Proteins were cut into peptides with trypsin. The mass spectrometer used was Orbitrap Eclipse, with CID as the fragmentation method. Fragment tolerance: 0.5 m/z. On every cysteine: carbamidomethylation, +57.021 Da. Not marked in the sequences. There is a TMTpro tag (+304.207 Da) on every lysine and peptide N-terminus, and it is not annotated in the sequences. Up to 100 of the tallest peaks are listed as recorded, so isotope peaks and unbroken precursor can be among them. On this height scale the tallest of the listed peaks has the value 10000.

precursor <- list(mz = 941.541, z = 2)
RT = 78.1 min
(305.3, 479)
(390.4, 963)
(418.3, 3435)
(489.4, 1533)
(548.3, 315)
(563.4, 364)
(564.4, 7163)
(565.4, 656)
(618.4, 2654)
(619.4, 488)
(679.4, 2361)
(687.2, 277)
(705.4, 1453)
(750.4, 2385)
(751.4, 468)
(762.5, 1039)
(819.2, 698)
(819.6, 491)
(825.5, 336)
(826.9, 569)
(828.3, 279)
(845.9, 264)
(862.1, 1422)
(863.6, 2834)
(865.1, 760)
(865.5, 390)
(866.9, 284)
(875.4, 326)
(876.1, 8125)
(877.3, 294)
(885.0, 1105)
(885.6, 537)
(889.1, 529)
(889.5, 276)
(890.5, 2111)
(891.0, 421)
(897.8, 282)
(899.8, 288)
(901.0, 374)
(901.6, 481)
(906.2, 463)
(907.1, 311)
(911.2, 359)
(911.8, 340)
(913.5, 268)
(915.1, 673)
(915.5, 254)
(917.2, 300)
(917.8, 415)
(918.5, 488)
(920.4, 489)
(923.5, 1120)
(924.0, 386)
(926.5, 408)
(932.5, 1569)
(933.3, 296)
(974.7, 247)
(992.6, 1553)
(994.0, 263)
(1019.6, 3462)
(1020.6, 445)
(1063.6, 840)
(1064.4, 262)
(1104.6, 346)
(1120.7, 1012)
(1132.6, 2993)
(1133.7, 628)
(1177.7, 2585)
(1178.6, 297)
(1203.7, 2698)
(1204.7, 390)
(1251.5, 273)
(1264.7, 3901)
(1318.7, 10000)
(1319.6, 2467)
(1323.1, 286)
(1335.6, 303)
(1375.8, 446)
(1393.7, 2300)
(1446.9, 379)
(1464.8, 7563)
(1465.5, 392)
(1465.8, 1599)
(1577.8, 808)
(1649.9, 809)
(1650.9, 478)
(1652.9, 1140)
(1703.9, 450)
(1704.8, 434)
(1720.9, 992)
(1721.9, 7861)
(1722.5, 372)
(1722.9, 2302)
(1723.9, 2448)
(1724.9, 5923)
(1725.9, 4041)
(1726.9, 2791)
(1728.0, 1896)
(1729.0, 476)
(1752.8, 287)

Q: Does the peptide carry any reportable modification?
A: No, none.

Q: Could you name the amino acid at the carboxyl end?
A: Leucine or isoleucine, written L/I.

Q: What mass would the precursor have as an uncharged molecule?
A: 1881.067 Da, calculated as (m/z − 1.00728) × 2.

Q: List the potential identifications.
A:
* IAESGGAELADKL (99%)

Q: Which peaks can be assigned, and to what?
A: b11+ = 1318.7; b12++ = 876.1; y12+ = 1464.8; y2+ = 564.4; y10+ = 1264.7; b8+ = 1019.6; b1+ = 418.3; b9+ = 1132.6; y5+ = 863.6; b10+ = 1203.7; b3+ = 618.4; y9+ = 1177.7; b11+ M+1 = 1319.6; y4+ = 750.4; y3+ = 679.4; y11+ = 1393.7; b7+ = 890.5; prec-H2O++ = 932.5; y6+ = 992.6; b2+ = 489.4; b4+ = 705.4; b5+ = 762.5; y8+ = 1120.7; a1+ = 390.4; y7+ = 1063.6; y2+ M+1 = 565.4; b9+ M+1 = 1133.7; b6+ = 819.6; b3+ M+1 = 619.4; y4+ M+1 = 751.4; y11-H2O+ = 1375.8; b8+ M+1 = 1020.6; b10+ M+1 = 1204.7; y12-H2O+ = 1446.9; y9+ M+1 = 1178.6

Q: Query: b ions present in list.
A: b1, b2, b3, b4, b5, b6, b7, b8, b9, b10, b11 and b12.